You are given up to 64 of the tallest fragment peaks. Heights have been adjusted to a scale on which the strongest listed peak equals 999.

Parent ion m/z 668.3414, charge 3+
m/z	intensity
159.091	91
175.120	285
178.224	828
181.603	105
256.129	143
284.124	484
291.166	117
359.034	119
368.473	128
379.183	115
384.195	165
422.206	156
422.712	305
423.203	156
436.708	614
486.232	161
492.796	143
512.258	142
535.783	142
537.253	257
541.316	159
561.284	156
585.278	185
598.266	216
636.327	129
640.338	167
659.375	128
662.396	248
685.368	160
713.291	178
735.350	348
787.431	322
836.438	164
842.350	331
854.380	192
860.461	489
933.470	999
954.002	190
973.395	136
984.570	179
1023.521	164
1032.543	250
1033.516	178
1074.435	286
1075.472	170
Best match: PGEPPAWHVVPSLVDMSGK
Certainty: 0.90
Next best: n/a
Modified residues: none
Theoretical neutral mass: 2001.9982 Da
Precursor error: +2.1 ppm
Backbone bonds with an ion: 7 of 18
Order taken from the database: P1-E3, P4-W7, P11-D15, S17-K19
Fragment ions: 159.091 (immonium W), 256.129 (a3+), 284.124 (b3+), 291.166 (y3+), 422.206 (y4+), 436.708 (b8++), 486.232 (b9++), 535.783 (b10++), 735.350 (b7+), 854.380 (b8-H2O+), 860.461 (y16++), 933.470 (y9+), 1032.543 (y10+)

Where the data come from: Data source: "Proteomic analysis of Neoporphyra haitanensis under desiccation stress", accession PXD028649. Origin (species): Pyropia haitanensis. Peptides were produced with trypsin as the protease. Mass spectrometer: Orbitrap Fusion Lumos. Fragmentation method: HCD.